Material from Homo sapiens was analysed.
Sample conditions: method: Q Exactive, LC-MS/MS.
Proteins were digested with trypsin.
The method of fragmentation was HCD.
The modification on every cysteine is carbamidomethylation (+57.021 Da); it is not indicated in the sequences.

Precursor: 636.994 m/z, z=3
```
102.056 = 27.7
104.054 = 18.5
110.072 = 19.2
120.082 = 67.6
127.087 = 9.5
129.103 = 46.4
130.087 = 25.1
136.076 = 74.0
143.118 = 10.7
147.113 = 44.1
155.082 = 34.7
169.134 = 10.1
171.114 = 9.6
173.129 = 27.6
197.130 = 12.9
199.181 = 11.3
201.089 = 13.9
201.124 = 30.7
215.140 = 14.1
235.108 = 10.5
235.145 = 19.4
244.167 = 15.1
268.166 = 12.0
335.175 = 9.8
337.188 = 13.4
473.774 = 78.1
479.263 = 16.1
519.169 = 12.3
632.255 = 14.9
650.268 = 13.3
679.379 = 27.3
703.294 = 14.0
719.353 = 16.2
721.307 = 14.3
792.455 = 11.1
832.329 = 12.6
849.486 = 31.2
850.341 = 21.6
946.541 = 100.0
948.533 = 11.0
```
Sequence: SMM(ox)GGGLAEIPGLSINFAK (toss-up, 60%) or SM(ox)MGGGLAEIPGLSINFAK (long shot, 35%)
Positional isomers that this scan does not fully resolve.
From protein: Peroxisomal multifunctional enzyme type 2 (HSD17B4, P51659) | Position in protein: 385-403 | Organism: Homo sapiens | Observed mass: 1907.960 Da
What each peak is (first sequence): 102.056 immonium E, 104.054 immonium M, 120.082 immonium F, 127.087 int PG-CO, 129.103 y1-H2O, 130.087 y1-NH3, 143.118 int GL-CO, 147.113 y1, 155.082 int PG, 171.114 int GL, 201.089 int AE, 201.124 y2-NH3, 268.166 int IPG, 473.774 y9 2+, 479.263 y4, 519.169 b6-H2O, 632.255 b7-H2O, 650.268 b7, 679.379 y6, 703.294 b8-H2O, 721.307 b8, 792.455 y7, 832.329 b9-H2O, 849.486 y8, 850.341 b9, 946.541 y9